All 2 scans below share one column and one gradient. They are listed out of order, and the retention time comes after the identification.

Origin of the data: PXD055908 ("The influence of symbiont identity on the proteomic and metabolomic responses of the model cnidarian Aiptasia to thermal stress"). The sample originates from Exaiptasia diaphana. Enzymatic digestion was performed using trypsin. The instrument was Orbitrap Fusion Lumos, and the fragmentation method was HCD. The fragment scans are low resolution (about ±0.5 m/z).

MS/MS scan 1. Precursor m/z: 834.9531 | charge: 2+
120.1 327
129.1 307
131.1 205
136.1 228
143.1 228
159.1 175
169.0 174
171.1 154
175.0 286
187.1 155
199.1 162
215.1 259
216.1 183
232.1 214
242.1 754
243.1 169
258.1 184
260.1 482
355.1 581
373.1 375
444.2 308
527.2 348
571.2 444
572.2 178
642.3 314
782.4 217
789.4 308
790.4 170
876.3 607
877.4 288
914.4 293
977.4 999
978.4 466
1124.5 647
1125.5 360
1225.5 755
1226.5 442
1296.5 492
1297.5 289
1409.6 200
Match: (cam)-TTLATFTSFAPVSIR, 0.85 / another sequence or form, 0.15
Fragment ions: 977.4 y9; 1225.5 y11; 242.1 b2-H2O; 1124.5 y10; 876.3 y8; 355.1 b3-H2O; 1296.5 y12; 260.1 b2; 978.4 y9 iso1; 571.2 y5; 1226.5 y11 iso1; 373.1 b3; 1125.5 y10 iso1; 527.2 b5-H2O; 120.1 immonium F; 642.3 y6; 444.2 b4; 789.4 y7; 1297.5 y12 iso1; 877.4 y8 iso1; 175.0 y1; 232.1 a2; 131.1 a1; 1409.6 y13; 572.2 y5 iso1; 159.1 b1; 790.4 y7 iso1
RT: 83.8 min

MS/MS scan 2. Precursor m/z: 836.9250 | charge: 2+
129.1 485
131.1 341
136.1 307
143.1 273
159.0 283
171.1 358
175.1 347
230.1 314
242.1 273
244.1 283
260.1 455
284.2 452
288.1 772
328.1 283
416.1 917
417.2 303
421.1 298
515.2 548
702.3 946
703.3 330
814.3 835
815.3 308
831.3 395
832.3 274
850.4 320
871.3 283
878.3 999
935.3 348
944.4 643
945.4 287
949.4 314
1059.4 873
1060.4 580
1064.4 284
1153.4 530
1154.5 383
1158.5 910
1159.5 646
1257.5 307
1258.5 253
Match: (cam)-TEQVVDLEPSTELR, 0.85 / another sequence or form, 0.15
Fragment ions: 702.3 y6; 416.1 b3; 1158.5 y10; 1059.4 y9; 288.1 y2; 1159.5 y10 iso1; 944.4 y8; 1060.4 y9 iso1; 515.2 b4; 260.1 a2; 831.3 y7; 175.1 y1; 131.1 a1; 703.3 y6 iso1; 1257.5 y11; 417.2 y3; 945.4 y8 iso1; 159.0 b1; 1258.5 y11 iso1
RT: 60.7 min